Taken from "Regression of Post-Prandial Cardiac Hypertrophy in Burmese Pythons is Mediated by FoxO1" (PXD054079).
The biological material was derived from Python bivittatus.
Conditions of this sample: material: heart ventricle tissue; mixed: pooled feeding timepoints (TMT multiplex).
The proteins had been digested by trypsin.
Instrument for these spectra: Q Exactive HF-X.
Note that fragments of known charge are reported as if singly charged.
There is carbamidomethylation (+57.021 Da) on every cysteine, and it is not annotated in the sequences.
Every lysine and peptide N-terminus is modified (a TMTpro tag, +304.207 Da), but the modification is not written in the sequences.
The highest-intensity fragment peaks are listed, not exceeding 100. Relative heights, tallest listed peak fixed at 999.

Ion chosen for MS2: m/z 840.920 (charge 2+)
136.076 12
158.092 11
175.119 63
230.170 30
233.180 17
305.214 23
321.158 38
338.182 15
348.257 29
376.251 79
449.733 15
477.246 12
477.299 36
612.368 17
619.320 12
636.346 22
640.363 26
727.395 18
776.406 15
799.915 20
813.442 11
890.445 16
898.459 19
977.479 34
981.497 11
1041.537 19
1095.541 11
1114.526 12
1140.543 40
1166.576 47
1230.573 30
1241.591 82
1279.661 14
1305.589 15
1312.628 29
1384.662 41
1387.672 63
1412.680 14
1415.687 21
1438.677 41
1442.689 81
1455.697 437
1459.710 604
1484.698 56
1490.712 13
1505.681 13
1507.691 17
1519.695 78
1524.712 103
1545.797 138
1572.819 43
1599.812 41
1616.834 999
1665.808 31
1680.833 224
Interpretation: ATYSNGM(ox)NAIYR
Probability: 0.90
Elemental formula: C66[13C]7H114N18[15N]2O23S
Bonds covered: 9 of 11
Protein match: Laminin subunit alpha-2 (LAMA2, A0A9F5ICV6)
Protein's organism: Python bivittatus
Neutral mass: 1679.825 Da
Order not fixed by the main ion series: N5-G6, N8-A9
Peak labels: 175.119: y1; 338.182: y2; 636.346: y5; 1305.589: y11; 376.251: b1; 477.299: b2; 640.363: b3; 727.395: b4; 898.459: b6; 1230.573: b9; 158.092: y1-NH3; 321.158: y2-NH3; 619.320: y5-NH3; 776.406: y7-CH4SO; 890.445: y8-CH4SO; 977.479: y9-CH4SO; 1140.543: y10-CH4SO; 1241.591: y11-CH4SO; 981.497: b7-CH4SO; 1095.541: b8-CH4SO; 1166.576: b9-CH4SO; 1279.661: b10-CH4SO; 348.257: a1; 612.368: a3; 1680.833: parent; 136.076: imm Y; 305.214: whole tag